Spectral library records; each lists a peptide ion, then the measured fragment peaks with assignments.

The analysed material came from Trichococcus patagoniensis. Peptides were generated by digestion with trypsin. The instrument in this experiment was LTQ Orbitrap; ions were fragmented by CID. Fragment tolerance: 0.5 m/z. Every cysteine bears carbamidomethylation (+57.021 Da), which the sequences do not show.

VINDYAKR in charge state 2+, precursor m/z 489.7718
175.2 4 y1+
184.8 11 a2+
212.3 5
213.0 6 b2+
319.0 2
326.4 2
374.1 9 y3+
375.1 11
383.7 47 y6++
392.9 2
397.6 6
440.2 29 y7++
442.0 10 b4+
445.1 3
448.3 2
454.3 5
471.2 17
472.2 6
474.1 7
475.1 2
477.2 7
480.2 15
481.1 15
536.8 3
537.5 11 y4+
561.4 3
583.6 4
634.3 3 y5-H2O+
652.4 14 y5+
676.2 5 b6+
689.6 6
748.3 4 y6-H2O+
749.2 8 y6-NH3+
761.6 5
762.3 3
763.2 8
766.4 100 y6+
793.5 2
794.3 10
879.5 3 y7+
Estimated probability: 99%

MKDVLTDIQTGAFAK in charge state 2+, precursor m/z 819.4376
375.1 9 b3+
474.1 17 b4+
587.1 31 b5+
594.2 14 y6+
611.0 15
670.1 9 b6-H2O+
672.0 10
688.0 23 b6+
722.2 17 y7+
737.0 9
745.6 14
746.3 9 b14++
753.8 12 y14++
781.5 11
786.4 26
801.2 13
803.2 36 b7+
809.8 12
810.5 30 parent-H2O++
835.3 44 y8+
845.6 12
916.2 32 b8+
917.2 8 b8+ isotope
927.4 15
950.3 47 y9+
1012.6 28
1044.3 16 b9+
1051.3 100 y10+
1052.5 11
1081.8 14
1110.5 11
1145.2 12 b10+
1163.8 10
1164.4 86 y11+
1165.5 9 y11+ isotope
1263.3 33 y12+
1273.2 14
1378.3 52 y13+
1420.4 13 b13+
1491.0 9
Estimated probability: 99%